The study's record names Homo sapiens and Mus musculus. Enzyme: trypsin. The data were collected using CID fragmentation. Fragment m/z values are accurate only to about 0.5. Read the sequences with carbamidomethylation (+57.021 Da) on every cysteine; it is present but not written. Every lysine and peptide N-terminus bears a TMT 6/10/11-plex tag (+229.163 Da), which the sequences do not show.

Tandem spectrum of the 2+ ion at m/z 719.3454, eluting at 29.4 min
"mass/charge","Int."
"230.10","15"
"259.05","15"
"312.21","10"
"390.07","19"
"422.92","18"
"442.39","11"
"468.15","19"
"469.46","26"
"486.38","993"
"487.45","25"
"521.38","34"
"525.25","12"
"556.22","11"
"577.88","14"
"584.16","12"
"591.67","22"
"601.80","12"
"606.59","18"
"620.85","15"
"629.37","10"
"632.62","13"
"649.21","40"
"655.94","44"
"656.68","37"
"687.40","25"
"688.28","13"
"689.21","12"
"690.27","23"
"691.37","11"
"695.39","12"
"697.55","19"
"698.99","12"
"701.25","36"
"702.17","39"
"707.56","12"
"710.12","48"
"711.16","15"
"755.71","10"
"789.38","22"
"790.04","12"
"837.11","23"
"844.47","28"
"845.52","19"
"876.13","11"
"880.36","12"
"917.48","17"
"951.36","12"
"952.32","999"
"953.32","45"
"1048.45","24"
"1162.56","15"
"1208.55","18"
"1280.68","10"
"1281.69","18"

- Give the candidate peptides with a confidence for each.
  CMQGMDPITR
Confidence: 99%
Lower-ranked matches: none in contention

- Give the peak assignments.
  952.32 (b(6)), 486.38 (y(4)), 953.32 (b(6) 13C), 649.21 (b(3)), 521.38 (b(2)), 487.45 (y(4) 13C), 1048.45 (y(9)), 837.11 (b(5)), 789.38 (y(7))

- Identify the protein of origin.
  E3 ubiquitin-protein ligase UBR2 (UBR2, Q8IWV8, Homo sapiens), residues 513 to 522 (not unique: other genes encoding it, 1).

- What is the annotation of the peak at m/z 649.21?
  m/z 649.21 is labelled b(3), which refers to the first 3 residues (CMQ), charge 1+.

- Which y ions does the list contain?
  y4, y7 and y9.

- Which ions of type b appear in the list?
  b2, b3, b5 and b6.